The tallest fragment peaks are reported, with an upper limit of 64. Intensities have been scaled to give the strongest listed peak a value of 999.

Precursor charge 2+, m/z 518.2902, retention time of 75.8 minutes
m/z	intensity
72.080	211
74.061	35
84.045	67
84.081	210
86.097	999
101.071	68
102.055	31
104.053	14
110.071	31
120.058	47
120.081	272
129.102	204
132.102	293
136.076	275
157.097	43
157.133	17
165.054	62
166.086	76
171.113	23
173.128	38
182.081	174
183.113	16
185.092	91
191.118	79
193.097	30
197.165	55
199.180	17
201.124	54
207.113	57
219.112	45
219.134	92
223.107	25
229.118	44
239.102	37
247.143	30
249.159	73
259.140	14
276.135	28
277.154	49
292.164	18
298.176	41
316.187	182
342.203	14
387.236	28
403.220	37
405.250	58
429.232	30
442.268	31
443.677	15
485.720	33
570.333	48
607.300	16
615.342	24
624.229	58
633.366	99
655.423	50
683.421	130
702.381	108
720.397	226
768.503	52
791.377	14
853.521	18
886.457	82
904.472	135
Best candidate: KYLLDSPSL
Conf.: high, 99%
Lower-ranked matches: none in contention
PTMs: none
Molecular formula: C48H78N10O15
Precursor error: +1.0 ppm
Explained intensity: 59%
Bond coverage: 6 of 8
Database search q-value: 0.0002
Source protein: GDP-fucose transporter 1 (SLC35C1, Q96A29)
Location: 60-68
Organism: Homo sapiens
Measured neutral mass: 1034.566 Da
Residues whose order the peaks leave open: K1-Y2, L4-D5
Peak identities:
K-NH3 immonium	84.081
L/I immonium	86.097
y(1)	132.102
Y immonium	136.076
SP-CO internal	157.097
SP internal	185.092
y(2)-H2O	201.124
y(2)	219.134
LD internal	229.118
YL-CO internal	249.159
YL internal	277.154
b(2)	292.164
y(3)-H2O	298.176
y(3)	316.187
LLD internal	342.203
b(3)-H2O	387.236
y(4)	403.220
b(3)	405.250
LLDS internal	429.232
b(5)-H2O	615.342
b(5)	633.366
b(6)-H2O	702.381
b(6)	720.397
b(8)-H2O	886.457
b(8)	904.472

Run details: Sample from Homo sapiens. Conditions of this sample: extract: MHC class I immunoprecipitated peptides. Protease treatment was omitted before the peptides were measured. Mass spectrometer used: orbitrap.